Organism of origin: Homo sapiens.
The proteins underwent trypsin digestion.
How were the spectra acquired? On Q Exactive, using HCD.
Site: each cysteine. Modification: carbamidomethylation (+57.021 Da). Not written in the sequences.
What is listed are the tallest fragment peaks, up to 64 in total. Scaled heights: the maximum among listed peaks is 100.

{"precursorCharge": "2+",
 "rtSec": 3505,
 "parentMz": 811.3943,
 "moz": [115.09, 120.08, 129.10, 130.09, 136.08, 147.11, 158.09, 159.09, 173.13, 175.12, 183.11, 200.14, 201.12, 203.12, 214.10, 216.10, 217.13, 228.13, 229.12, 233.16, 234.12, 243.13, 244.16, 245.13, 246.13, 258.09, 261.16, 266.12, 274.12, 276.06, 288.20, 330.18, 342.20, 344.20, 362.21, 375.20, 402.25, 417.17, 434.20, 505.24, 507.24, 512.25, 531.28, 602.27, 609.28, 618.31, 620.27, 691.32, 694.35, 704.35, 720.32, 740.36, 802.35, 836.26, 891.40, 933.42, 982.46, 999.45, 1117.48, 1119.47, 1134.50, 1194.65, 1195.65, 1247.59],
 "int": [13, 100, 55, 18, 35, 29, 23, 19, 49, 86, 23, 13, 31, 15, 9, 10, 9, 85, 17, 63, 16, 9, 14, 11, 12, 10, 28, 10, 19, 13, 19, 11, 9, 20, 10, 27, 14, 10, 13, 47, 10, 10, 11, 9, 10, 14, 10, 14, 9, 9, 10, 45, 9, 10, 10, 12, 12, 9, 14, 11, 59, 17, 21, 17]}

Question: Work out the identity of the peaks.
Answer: {"175.12": "y1 +R", "288.20": "y2 +I", "402.25": "y3 +N", "531.28": "y4 +E", "691.32": "y5 +C", "933.42": "y7 +NQ", "1134.50": "y9 +SN", "228.13": "b2 +IN", "375.20": "b3 +F", "158.09": "y1-NH3", "802.35": "y6-NH3", "200.14": "a2", "120.08": "imm. F"}

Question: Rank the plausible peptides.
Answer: INFLSNNQCENIR
Conf.: 0.99

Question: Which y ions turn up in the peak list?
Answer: y1, y2, y3, y4, y5, y7 and y9.

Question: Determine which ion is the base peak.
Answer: mz=120.08; ion=imm. F; description=the immonium ion of phenylalanine

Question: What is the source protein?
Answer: Origin recognition complex subunit 3 (ORC3, Q9UBD5), residues 355 to 367.

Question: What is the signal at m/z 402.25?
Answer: mz=402.25; ion=y3; description=the last 3 residues (NIR), charge 1+